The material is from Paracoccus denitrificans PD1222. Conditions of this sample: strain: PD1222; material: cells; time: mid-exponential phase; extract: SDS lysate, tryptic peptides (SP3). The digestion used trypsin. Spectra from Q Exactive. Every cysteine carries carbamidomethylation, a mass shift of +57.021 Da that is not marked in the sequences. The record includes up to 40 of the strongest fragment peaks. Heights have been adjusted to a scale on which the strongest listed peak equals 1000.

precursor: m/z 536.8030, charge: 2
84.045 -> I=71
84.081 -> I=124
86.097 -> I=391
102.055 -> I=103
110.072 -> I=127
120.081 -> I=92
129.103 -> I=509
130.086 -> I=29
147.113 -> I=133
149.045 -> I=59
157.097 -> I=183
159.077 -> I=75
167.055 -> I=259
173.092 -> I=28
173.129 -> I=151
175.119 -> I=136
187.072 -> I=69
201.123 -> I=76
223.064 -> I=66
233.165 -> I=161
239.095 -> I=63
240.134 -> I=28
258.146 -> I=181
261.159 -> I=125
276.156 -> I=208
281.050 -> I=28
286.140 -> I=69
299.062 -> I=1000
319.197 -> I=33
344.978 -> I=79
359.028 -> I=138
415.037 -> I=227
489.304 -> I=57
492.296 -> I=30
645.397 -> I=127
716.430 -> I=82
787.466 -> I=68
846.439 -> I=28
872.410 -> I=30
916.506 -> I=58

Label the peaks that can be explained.
84.045 = immonium E-H2O | 84.081 = immonium K-NH3 | 102.055 = immonium E | 129.103 = a2 | 130.086 = y1-NH3 | 147.113 = y1 | 157.097 = b2 | 201.123 = y2-NH3 | 258.146 = a3 | 286.140 = b3 | 319.197 = y3 | 489.304 = y5 | 645.397 = y7 | 716.430 = y8 | 787.466 = y9 | 916.506 = y10

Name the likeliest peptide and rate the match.
GVEAAGVVATAK (0.99)